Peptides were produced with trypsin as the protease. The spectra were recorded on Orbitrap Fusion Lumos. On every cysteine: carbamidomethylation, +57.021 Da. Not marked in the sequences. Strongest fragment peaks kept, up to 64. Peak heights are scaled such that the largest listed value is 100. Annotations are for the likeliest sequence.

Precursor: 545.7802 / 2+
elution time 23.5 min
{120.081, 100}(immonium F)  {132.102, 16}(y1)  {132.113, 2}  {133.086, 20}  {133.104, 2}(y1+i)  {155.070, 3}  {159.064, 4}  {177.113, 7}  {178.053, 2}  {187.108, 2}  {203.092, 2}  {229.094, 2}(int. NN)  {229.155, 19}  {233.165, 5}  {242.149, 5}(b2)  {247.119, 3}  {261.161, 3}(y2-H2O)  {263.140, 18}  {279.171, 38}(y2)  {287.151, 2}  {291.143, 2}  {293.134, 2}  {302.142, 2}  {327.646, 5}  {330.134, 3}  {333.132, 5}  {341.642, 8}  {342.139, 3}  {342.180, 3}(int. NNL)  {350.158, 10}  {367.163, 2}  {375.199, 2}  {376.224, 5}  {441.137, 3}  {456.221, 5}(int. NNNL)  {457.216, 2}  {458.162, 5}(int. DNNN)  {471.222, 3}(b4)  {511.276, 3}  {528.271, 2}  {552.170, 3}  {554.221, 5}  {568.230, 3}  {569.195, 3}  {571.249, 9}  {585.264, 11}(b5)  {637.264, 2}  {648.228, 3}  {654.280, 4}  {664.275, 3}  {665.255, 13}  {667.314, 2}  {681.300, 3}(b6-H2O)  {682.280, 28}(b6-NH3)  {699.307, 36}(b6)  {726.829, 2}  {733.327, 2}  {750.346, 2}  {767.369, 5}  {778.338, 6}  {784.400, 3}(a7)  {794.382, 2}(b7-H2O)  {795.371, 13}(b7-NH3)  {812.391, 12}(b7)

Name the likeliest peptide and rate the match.
IQDNNNLFL
Estimated probability: 99%
Could also be: none found

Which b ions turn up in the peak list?
b2, b4, b5, b6 and b7.